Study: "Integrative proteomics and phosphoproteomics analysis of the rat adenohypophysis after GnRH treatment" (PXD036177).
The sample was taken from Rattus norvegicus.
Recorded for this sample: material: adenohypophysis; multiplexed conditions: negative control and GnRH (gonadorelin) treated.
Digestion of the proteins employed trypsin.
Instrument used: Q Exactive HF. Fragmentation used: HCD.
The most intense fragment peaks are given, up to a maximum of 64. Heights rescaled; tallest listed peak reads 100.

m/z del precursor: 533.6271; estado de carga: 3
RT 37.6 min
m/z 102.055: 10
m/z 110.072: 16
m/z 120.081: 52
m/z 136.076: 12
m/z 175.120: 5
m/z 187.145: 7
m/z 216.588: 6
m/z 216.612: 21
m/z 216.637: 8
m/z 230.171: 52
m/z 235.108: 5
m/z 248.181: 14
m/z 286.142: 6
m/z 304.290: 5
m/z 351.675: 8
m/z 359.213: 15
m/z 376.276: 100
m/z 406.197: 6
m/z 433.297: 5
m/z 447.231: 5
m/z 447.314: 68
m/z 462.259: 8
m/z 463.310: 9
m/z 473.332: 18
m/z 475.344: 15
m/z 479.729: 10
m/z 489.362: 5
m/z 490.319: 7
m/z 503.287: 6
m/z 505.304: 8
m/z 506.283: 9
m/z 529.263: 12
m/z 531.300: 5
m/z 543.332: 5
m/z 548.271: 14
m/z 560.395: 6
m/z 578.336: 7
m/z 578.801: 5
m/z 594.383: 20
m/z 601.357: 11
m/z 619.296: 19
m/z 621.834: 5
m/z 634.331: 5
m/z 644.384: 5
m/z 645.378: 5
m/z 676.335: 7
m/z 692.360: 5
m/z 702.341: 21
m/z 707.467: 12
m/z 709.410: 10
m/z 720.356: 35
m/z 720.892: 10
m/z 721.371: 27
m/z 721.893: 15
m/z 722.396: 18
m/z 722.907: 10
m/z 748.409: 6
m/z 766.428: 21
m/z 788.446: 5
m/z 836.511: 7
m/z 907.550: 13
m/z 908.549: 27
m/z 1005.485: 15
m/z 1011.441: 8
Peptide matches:
#1 (tmt)-GC(cam)TATLGN(deam)FAK(tmt) - 0.99
Chemical formula: C64[13C]8H117N15[15N]2O21S
Error: +3.4 ppm
Share of listed intensity explained: 46%
Backbone bonds with an ion: 7 of 10
Measured neutral mass: 1597.859 Da
Stretches of unproven order: G1-T3, A4-T5
What each peak is: 376.276 y1 | 447.314 y2 | 594.383 y3 | 709.410 y4 | 766.428 y5 | 548.271 b3 | 720.356 b5 | 1005.485 b8 | 702.341 b5-18 | 692.360 a5 | 286.142 internal LGN(deam) | 120.081 immonium F | 230.171 tag ion